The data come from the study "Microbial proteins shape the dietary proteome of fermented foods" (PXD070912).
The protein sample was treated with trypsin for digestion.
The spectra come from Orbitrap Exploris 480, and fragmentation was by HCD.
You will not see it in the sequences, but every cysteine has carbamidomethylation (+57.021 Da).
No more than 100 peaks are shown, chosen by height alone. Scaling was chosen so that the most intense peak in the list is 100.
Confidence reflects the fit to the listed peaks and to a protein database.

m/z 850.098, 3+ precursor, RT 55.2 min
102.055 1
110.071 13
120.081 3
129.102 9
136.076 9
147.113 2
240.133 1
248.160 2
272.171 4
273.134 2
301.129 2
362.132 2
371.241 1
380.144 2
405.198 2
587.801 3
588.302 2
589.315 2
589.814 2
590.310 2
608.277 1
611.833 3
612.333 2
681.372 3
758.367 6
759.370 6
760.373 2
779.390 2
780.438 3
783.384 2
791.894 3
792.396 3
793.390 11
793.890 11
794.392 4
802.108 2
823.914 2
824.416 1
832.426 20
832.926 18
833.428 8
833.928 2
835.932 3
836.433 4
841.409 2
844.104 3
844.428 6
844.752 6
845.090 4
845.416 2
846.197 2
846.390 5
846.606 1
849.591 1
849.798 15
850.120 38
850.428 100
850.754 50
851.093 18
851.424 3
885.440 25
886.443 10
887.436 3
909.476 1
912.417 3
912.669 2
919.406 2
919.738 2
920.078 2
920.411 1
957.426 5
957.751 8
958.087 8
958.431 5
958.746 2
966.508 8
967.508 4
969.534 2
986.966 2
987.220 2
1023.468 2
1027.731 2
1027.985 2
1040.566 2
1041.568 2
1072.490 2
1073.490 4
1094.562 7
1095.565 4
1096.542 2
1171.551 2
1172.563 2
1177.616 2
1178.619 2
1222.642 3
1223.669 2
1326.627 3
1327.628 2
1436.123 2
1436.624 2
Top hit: TGRGPTVTDPNTEKQGEVFYVPR
Conf.: almost certain, 99%
PTMs: none
Theoretical neutral mass: 2547.2718 Da
Backbone bonds with an ion: 10 of 22
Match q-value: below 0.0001
Neutral mass: 2547.272 Da
Order taken from the database: T1-D9, P10-N11, T12-E13, F19-Y20, P22-R23
Matched peaks: 272.171 -> y2 +PR, 371.241 -> y3 +V, 681.372 -> y5 +FY, 780.438 -> y6 +V, 909.476 -> y7 +E, 966.508 -> y8 +G, 1094.562 -> y9 +Q, 1222.642 -> y10 +K, 611.833 -> y10++, 832.426 -> y14++, 885.440 -> b9, 1096.542 -> b11 +PN, 1326.627 -> b13 +TE, 791.894 -> b15++ +KQ, 823.914 -> y14-NH3++, 783.384 -> b15-NH3++, 844.104 -> p-H2O+++, 844.428 -> p-NH3+++, 102.055 -> imm. E, 120.081 -> imm. F, 136.076 -> imm. Y, 612.333 -> y10++ 13C, 792.396 -> b15++ 13C, 824.416 -> y14-NH3++ 13C, 832.926 -> y14++ 13C, 833.428 -> y14++ 13C2, 833.928 -> y14++ 13C3, 886.443 -> b9 13C, 967.508 -> y8 13C, 1095.565 -> y9 13C, 1327.628 -> b13 13C